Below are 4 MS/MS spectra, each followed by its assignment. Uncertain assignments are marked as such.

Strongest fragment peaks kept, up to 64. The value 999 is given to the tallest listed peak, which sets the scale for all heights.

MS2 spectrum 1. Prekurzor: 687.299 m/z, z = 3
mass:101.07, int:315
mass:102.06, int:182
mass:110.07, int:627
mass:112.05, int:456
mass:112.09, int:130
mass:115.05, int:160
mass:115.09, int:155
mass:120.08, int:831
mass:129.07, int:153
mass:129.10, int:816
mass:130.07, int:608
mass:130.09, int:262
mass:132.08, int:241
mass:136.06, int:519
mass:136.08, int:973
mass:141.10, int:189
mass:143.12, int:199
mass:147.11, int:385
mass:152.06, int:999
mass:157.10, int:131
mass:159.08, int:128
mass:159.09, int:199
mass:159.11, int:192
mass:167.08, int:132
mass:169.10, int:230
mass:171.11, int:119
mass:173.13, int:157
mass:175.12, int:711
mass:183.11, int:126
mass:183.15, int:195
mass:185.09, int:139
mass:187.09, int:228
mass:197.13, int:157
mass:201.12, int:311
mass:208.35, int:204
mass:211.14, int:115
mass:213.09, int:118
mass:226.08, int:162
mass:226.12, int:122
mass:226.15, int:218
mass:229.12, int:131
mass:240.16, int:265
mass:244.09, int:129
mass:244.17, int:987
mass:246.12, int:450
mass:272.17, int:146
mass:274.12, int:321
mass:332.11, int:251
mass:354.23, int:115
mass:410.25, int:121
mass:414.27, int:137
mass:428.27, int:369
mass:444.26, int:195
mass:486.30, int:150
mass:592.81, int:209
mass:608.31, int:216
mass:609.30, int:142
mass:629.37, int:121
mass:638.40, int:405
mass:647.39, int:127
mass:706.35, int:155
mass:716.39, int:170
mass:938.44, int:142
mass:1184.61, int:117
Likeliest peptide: SWSS[+79.9663]SSSSPFSHSSAGPGLK, probability 25%; alternatively SWS[+79.9663]SSSSSPFSHSSAGPGLK, probability 25%; alternatively SWSSSSSS[+79.9663]PFSHSSAGPGLK, probability 15%; alternatively SWSSS[+79.9663]SSSPFSHSSAGPGLK, probability 10%
Too few site-determining ions to place the modification firmly.
Fragment annotation under the best match:
mass:101.07, int:315, assignment:unknown
mass:102.06, int:182, assignment:unknown
mass:110.07, int:627, assignment:immonium H
mass:112.05, int:456, assignment:unknown
mass:112.09, int:130, assignment:unknown
mass:115.05, int:160, assignment:unknown
mass:115.09, int:155, assignment:unknown
mass:120.08, int:831, assignment:immonium F
mass:129.07, int:153, assignment:unknown
mass:129.10, int:816, assignment:y1-H2O
mass:130.07, int:608, assignment:unknown
mass:130.09, int:262, assignment:y1-NH3
mass:132.08, int:241, assignment:unknown
mass:136.06, int:519, assignment:unknown
mass:136.08, int:973, assignment:unknown
mass:141.10, int:189, assignment:unknown
mass:143.12, int:199, assignment:unknown
mass:147.11, int:385, assignment:y1
mass:152.06, int:999, assignment:unknown
mass:157.10, int:131, assignment:unknown
mass:159.08, int:128, assignment:unknown
mass:159.09, int:199, assignment:immonium W
mass:159.11, int:192, assignment:y3++
mass:167.08, int:132, assignment:unknown
mass:169.10, int:230, assignment:unknown
mass:171.11, int:119, assignment:unknown
mass:173.13, int:157, assignment:unknown
mass:175.12, int:711, assignment:unknown
mass:183.11, int:126, assignment:unknown
mass:183.15, int:195, assignment:unknown
mass:185.09, int:139, assignment:unknown
mass:187.09, int:228, assignment:unknown
mass:197.13, int:157, assignment:unknown
mass:201.12, int:311, assignment:unknown
mass:208.35, int:204, assignment:unknown
mass:211.14, int:115, assignment:unknown
mass:213.09, int:118, assignment:unknown
mass:226.08, int:162, assignment:unknown
mass:226.12, int:122, assignment:int AGP
mass:226.15, int:218, assignment:unknown
mass:229.12, int:131, assignment:unknown
mass:240.16, int:265, assignment:unknown
mass:244.09, int:129, assignment:unknown
mass:244.17, int:987, assignment:unknown
mass:246.12, int:450, assignment:a2
mass:272.17, int:146, assignment:unknown
mass:274.12, int:321, assignment:b2
mass:332.11, int:251, assignment:unknown
mass:354.23, int:115, assignment:unknown
mass:410.25, int:121, assignment:unknown
mass:414.27, int:137, assignment:y4
mass:428.27, int:369, assignment:unknown
mass:444.26, int:195, assignment:unknown
mass:486.30, int:150, assignment:unknown
mass:592.81, int:209, assignment:y12++
mass:608.31, int:216, assignment:unknown
mass:609.30, int:142, assignment:unknown
mass:629.37, int:121, assignment:y7
mass:638.40, int:405, assignment:unknown
mass:647.39, int:127, assignment:unknown
mass:706.35, int:155, assignment:unknown
mass:716.39, int:170, assignment:y8
mass:938.44, int:142, assignment:unknown
mass:1184.61, int:117, assignment:y12

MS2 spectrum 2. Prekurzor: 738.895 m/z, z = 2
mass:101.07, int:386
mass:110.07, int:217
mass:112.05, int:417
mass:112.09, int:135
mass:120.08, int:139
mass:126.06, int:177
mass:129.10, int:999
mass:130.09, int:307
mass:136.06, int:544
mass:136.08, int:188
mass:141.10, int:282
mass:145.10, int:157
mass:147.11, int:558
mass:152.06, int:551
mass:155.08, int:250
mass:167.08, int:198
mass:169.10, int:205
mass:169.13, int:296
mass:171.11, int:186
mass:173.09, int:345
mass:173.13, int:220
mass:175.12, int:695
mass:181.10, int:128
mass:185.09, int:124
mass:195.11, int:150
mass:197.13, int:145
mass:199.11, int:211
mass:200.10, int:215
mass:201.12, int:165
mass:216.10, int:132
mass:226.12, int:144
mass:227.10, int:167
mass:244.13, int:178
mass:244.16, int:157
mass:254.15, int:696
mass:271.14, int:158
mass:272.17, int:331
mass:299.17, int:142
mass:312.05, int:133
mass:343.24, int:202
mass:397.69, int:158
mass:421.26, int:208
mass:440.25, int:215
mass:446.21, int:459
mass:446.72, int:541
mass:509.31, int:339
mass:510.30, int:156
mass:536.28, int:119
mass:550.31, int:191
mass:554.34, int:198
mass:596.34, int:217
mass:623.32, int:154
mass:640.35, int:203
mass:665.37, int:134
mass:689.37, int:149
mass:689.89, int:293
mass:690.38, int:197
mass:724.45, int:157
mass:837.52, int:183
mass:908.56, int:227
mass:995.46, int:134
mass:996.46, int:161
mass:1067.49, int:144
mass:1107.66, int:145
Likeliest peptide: ATVAQALKS[+79.9663]PSPVK, probability 65%; alternatively ATVAQALKSPS[+79.9663]PVK, probability 35%
Too few site-determining ions to place the modification firmly.
Source protein: Erythromycin esterase (NCU00222, U9W362) | Position in protein: 500-513
Fragment annotation under the best match:
mass:101.07, int:386, assignment:immonium Q
mass:110.07, int:217, assignment:unknown
mass:112.05, int:417, assignment:unknown
mass:112.09, int:135, assignment:unknown
mass:120.08, int:139, assignment:unknown
mass:126.06, int:177, assignment:unknown
mass:129.10, int:999, assignment:y1-H2O
mass:130.09, int:307, assignment:y1-NH3
mass:136.06, int:544, assignment:unknown
mass:136.08, int:188, assignment:unknown
mass:141.10, int:282, assignment:unknown
mass:145.10, int:157, assignment:a2
mass:147.11, int:558, assignment:y1
mass:152.06, int:551, assignment:unknown
mass:155.08, int:250, assignment:b2-H2O
mass:167.08, int:198, assignment:unknown
mass:169.10, int:205, assignment:unknown
mass:169.13, int:296, assignment:unknown
mass:171.11, int:186, assignment:unknown
mass:173.09, int:345, assignment:b2
mass:173.13, int:220, assignment:unknown
mass:175.12, int:695, assignment:unknown
mass:181.10, int:128, assignment:unknown
mass:185.09, int:124, assignment:unknown
mass:195.11, int:150, assignment:unknown
mass:197.13, int:145, assignment:unknown
mass:199.11, int:211, assignment:unknown
mass:200.10, int:215, assignment:unknown
mass:201.12, int:165, assignment:unknown
mass:216.10, int:132, assignment:unknown
mass:226.12, int:144, assignment:unknown
mass:227.10, int:167, assignment:unknown
mass:244.13, int:178, assignment:unknown
mass:244.16, int:157, assignment:a3
mass:254.15, int:696, assignment:b3-H2O
mass:271.14, int:158, assignment:int AQA
mass:272.17, int:331, assignment:unknown
mass:299.17, int:142, assignment:int VAQ
mass:312.05, int:133, assignment:unknown
mass:343.24, int:202, assignment:y3
mass:397.69, int:158, assignment:unknown
mass:421.26, int:208, assignment:unknown
mass:440.25, int:215, assignment:unknown
mass:446.21, int:459, assignment:unknown
mass:446.72, int:541, assignment:unknown
mass:509.31, int:339, assignment:y5-H2O
mass:510.30, int:156, assignment:unknown
mass:536.28, int:119, assignment:unknown
mass:550.31, int:191, assignment:unknown
mass:554.34, int:198, assignment:y11-H3PO4++
mass:596.34, int:217, assignment:y6-H3PO4
mass:623.32, int:154, assignment:unknown
mass:640.35, int:203, assignment:unknown
mass:665.37, int:134, assignment:unknown
mass:689.37, int:149, assignment:unknown
mass:689.89, int:293, assignment:unknown
mass:690.38, int:197, assignment:unknown
mass:724.45, int:157, assignment:y7-H3PO4
mass:837.52, int:183, assignment:y8-H3PO4
mass:908.56, int:227, assignment:y9-H3PO4
mass:995.46, int:134, assignment:unknown
mass:996.46, int:161, assignment:unknown
mass:1067.49, int:144, assignment:unknown
mass:1107.66, int:145, assignment:y11-H3PO4

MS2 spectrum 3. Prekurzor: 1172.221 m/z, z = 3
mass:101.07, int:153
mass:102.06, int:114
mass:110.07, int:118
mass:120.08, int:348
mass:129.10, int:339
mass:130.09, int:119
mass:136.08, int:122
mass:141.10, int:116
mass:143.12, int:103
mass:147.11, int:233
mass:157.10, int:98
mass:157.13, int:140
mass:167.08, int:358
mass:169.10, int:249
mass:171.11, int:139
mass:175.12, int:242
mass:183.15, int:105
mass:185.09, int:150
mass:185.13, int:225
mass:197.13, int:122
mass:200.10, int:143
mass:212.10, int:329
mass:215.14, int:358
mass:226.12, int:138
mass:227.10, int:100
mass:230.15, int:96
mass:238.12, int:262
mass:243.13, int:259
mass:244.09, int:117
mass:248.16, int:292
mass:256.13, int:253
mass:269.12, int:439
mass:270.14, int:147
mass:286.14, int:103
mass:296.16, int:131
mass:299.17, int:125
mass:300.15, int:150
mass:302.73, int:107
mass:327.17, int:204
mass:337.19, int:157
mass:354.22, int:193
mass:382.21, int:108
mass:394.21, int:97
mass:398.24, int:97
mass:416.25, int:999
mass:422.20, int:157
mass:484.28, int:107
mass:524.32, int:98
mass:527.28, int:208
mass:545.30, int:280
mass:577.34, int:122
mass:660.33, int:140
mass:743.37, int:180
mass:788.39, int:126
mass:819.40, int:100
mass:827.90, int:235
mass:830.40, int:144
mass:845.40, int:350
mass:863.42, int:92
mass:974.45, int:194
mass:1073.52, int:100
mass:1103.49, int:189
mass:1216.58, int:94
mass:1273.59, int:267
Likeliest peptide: ALLGEVEGLS[+79.9663]LEDQPSAAPNGLGLEEGGADEPATK, probability 80%; alternatively ALLGEVEGLSLEDQPS[+79.9663]AAPNGLGLEEGGADEPATK, probability 10%
Too few site-determining ions to place the modification firmly.
Source protein: Coatomer subunit alpha (NCU10066, Q7S028) | Position in protein: 833-867
Fragment annotation under the best match:
mass:101.07, int:153, assignment:immonium Q
mass:102.06, int:114, assignment:immonium E
mass:110.07, int:118, assignment:unknown
mass:120.08, int:348, assignment:unknown
mass:129.10, int:339, assignment:y1-H2O
mass:130.09, int:119, assignment:y1-NH3
mass:136.08, int:122, assignment:unknown
mass:141.10, int:116, assignment:unknown
mass:143.12, int:103, assignment:unknown
mass:147.11, int:233, assignment:y1
mass:157.10, int:98, assignment:unknown
mass:157.13, int:140, assignment:a2
mass:167.08, int:358, assignment:unknown
mass:169.10, int:249, assignment:unknown
mass:171.11, int:139, assignment:unknown
mass:175.12, int:242, assignment:unknown
mass:183.15, int:105, assignment:unknown
mass:185.09, int:150, assignment:unknown
mass:185.13, int:225, assignment:b2
mass:197.13, int:122, assignment:unknown
mass:200.10, int:143, assignment:unknown
mass:212.10, int:329, assignment:unknown
mass:215.14, int:358, assignment:unknown
mass:226.12, int:138, assignment:unknown
mass:227.10, int:100, assignment:unknown
mass:230.15, int:96, assignment:y2-H2O
mass:238.12, int:262, assignment:int PSA-H2O
mass:243.13, int:259, assignment:unknown
mass:244.09, int:117, assignment:int EGG
mass:248.16, int:292, assignment:y2
mass:256.13, int:253, assignment:int PSA
mass:269.12, int:439, assignment:int PNG
mass:270.14, int:147, assignment:int PAT
mass:286.14, int:103, assignment:unknown
mass:296.16, int:131, assignment:unknown
mass:299.17, int:125, assignment:unknown
mass:300.15, int:150, assignment:int LGE
mass:302.73, int:107, assignment:unknown
mass:327.17, int:204, assignment:int PSAA
mass:337.19, int:157, assignment:unknown
mass:354.22, int:193, assignment:unknown
mass:382.21, int:108, assignment:int PNGL
mass:394.21, int:97, assignment:unknown
mass:398.24, int:97, assignment:y4-H2O
mass:416.25, int:999, assignment:y4
mass:422.20, int:157, assignment:unknown
mass:484.28, int:107, assignment:b5
mass:524.32, int:98, assignment:unknown
mass:527.28, int:208, assignment:y5-H2O
mass:545.30, int:280, assignment:y5
mass:577.34, int:122, assignment:unknown
mass:660.33, int:140, assignment:y6
mass:743.37, int:180, assignment:unknown
mass:788.39, int:126, assignment:y8
mass:819.40, int:100, assignment:y17-NH3++
mass:827.90, int:235, assignment:y17++
mass:830.40, int:144, assignment:unknown
mass:845.40, int:350, assignment:y9
mass:863.42, int:92, assignment:y18++
mass:974.45, int:194, assignment:y10
mass:1073.52, int:100, assignment:unknown
mass:1103.49, int:189, assignment:y11
mass:1216.58, int:94, assignment:y12
mass:1273.59, int:267, assignment:y13

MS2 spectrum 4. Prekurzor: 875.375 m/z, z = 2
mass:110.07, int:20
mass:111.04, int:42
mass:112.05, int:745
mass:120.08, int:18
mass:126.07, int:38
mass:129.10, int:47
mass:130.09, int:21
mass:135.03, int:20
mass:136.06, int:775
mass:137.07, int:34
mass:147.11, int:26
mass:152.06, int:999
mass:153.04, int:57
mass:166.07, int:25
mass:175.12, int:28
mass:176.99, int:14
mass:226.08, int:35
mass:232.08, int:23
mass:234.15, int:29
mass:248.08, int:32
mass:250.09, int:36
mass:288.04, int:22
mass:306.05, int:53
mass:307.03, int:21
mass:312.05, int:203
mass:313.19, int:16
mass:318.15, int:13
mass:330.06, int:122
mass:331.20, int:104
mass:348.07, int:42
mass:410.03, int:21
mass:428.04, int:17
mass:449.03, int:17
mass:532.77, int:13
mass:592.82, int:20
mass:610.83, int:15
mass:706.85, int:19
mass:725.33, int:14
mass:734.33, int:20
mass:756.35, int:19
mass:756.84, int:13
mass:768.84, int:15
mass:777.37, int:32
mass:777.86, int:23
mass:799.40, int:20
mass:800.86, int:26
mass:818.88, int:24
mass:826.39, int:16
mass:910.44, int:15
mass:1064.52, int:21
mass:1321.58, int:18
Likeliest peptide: SGNETVHQGS[+79.9663]INDPSK, probability 90%
Modifications: phosphorylation on S10 | Source protein: Oxysterol binding protein 1 (NCU00579, V5IQK7) | Position in protein: 1090-1105
Fragment annotation:
mass:110.07, int:20, assignment:immonium H
mass:111.04, int:42, assignment:unknown
mass:112.05, int:745, assignment:unknown
mass:120.08, int:18, assignment:unknown
mass:126.07, int:38, assignment:unknown
mass:129.10, int:47, assignment:y1-H2O
mass:130.09, int:21, assignment:y1-NH3
mass:135.03, int:20, assignment:unknown
mass:136.06, int:775, assignment:unknown
mass:137.07, int:34, assignment:unknown
mass:147.11, int:26, assignment:y1
mass:152.06, int:999, assignment:unknown
mass:153.04, int:57, assignment:unknown
mass:166.07, int:25, assignment:unknown
mass:175.12, int:28, assignment:unknown
mass:176.99, int:14, assignment:unknown
mass:226.08, int:35, assignment:unknown
mass:232.08, int:23, assignment:unknown
mass:234.15, int:29, assignment:y2
mass:248.08, int:32, assignment:unknown
mass:250.09, int:36, assignment:unknown
mass:288.04, int:22, assignment:unknown
mass:306.05, int:53, assignment:unknown
mass:307.03, int:21, assignment:unknown
mass:312.05, int:203, assignment:unknown
mass:313.19, int:16, assignment:y3-H2O
mass:318.15, int:13, assignment:unknown
mass:330.06, int:122, assignment:unknown
mass:331.20, int:104, assignment:y3
mass:348.07, int:42, assignment:unknown
mass:410.03, int:21, assignment:unknown
mass:428.04, int:17, assignment:unknown
mass:449.03, int:17, assignment:unknown
mass:532.77, int:13, assignment:y10-H3PO4++
mass:592.82, int:20, assignment:unknown
mass:610.83, int:15, assignment:unknown
mass:706.85, int:19, assignment:unknown
mass:725.33, int:14, assignment:b7
mass:734.33, int:20, assignment:unknown
mass:756.35, int:19, assignment:unknown
mass:756.84, int:13, assignment:unknown
mass:768.84, int:15, assignment:unknown
mass:777.37, int:32, assignment:unknown
mass:777.86, int:23, assignment:unknown
mass:799.40, int:20, assignment:y8-H3PO4
mass:800.86, int:26, assignment:unknown
mass:818.88, int:24, assignment:unknown
mass:826.39, int:16, assignment:prec-H3PO4++
mass:910.44, int:15, assignment:unknown
mass:1064.52, int:21, assignment:y10-H3PO4
mass:1321.58, int:18, assignment:b13-H3PO4

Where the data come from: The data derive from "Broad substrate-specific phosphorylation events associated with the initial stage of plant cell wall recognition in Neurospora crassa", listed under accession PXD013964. The sample comes from Neurospora crassa. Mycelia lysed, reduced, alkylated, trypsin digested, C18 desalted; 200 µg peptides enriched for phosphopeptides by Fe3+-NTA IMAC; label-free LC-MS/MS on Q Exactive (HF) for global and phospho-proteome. Conditions of this sample: strain: FGSC 2489; genotype: wild type; medium: Vogel's salts, pre-grown on 2% sucrose; treatment: D-glucose; dose: 2 mM; time: 2 minute; extract: IMAC phosphopeptide enrichment. The proteins had been digested by trypsin.